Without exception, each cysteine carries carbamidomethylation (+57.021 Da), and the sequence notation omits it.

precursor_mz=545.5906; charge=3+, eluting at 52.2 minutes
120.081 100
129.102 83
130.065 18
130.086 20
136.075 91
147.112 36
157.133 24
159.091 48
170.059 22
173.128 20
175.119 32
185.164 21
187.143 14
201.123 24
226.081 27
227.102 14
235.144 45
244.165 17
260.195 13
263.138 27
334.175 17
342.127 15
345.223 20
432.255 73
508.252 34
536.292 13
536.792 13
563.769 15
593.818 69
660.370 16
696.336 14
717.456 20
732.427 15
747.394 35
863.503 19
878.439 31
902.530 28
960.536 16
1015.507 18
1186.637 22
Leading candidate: ENFTQHMSDISGIR
Probability: 99%
Modified residues: none
Chemical formula: C68H107N21O24S
Mass error: -1.2 ppm
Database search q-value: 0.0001
Observed mass: 1633.750 Da
Identified fragments:
mz,ion
175.119,y1
345.223,y3
432.255,y4
660.370,y6
747.394,y7
878.439,y8
1015.507,y9
508.252,y9^2+
696.336,y12^2+
563.769,y10-NH3^2+
226.081,b2-H2O
120.081,Imm-F
Apparently also in the isolation window: VYALPEDITEVKQK (3+), giving y1 147.112, b2 263.138, b3 334.175, y6 732.427, y8 960.536, y10 1186.637

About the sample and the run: The sample was taken from Nasonia vitripennis. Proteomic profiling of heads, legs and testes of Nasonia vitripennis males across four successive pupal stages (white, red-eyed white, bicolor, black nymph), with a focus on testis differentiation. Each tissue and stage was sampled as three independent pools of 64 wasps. Protease used: trypsin. Source instrument: Q Exactive HF.